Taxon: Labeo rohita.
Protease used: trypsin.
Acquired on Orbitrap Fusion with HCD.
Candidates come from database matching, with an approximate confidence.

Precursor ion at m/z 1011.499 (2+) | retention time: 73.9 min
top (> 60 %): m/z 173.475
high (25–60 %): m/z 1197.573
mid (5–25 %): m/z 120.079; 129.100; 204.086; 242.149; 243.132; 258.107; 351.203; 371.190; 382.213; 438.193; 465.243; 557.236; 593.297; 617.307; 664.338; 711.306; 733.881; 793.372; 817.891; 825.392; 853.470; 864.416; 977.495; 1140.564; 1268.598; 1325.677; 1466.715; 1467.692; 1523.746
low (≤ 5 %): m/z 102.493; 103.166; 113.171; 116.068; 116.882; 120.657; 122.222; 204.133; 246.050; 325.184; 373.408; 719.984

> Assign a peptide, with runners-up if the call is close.
AGLEQGPTAGYLAEAQNFGK
Reliability: secure

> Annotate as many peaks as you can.
204.133	y2
351.203	y3
465.243	y4
593.297	y5
664.338	y6
793.372	y7
864.416	y8
977.495	y9
1140.564	y10
1197.573	y11
1466.715	y14
1523.746	y15
242.149	b3
371.190	b4
825.392	b9
129.100	y1-H2O
817.891	y16-NH3++
243.132	LE internal
258.107	EQ internal
120.079	F immonium

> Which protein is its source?
Trifunctional enzyme subunit alpha, mitochondrial (ROHU_012048, A0A498LIF2), residues 737 to 756.

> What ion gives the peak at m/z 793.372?
Peak at m/z 793.372, assigned y7: the last 7 residues (EAQNFGK), charge 1+.

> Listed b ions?
b3, b4 and b9.

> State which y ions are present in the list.
y2, y3, y4, y5, y6, y7, y8, y9, y10, y11, y14 and y15.